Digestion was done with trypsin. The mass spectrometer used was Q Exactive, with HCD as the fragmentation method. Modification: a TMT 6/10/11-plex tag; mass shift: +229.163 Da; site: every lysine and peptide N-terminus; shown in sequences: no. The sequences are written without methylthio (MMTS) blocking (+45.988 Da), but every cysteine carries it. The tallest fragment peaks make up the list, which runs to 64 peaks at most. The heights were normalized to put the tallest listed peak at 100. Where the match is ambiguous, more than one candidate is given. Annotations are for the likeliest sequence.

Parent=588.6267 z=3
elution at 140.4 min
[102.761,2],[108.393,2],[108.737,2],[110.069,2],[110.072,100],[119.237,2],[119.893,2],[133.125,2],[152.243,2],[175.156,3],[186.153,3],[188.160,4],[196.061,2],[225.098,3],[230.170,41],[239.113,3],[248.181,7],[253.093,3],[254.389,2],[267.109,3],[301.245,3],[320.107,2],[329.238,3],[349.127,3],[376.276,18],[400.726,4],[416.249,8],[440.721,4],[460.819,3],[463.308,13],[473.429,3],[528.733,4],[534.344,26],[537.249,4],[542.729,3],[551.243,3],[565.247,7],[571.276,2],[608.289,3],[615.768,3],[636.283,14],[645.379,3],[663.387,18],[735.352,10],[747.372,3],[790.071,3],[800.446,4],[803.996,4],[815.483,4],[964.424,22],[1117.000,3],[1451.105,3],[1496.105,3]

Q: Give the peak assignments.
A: 376.276 y1 +K; 463.308 y2 +S; 534.344 y3 +A; 663.387 y4 +E; 800.446 y5 +H; 400.726 y5++; 416.249 b1 +W; 565.247 b2 +C; 636.283 b3 +A; 735.352 b4 +V; 964.424 b6 +ND; 551.243 b7++ +H; 615.768 b8++ +E; 645.379 y4-H2O; 542.729 b7-NH3++; 537.249 a2; 608.289 a3; 225.098 internal-DH-CO; 239.113 internal-HE-CO; 253.093 internal-DH; 267.109 internal-HE; 110.072 imm(H); 230.170 tag ion

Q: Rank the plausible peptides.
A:
  WCAVNDHEASK	near certain

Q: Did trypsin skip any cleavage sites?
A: Missed cleavages: none.

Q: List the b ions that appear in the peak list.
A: b1, b2, b3, b4, b6, b7 and b8.

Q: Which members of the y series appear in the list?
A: y1, y2, y3, y4 and y5.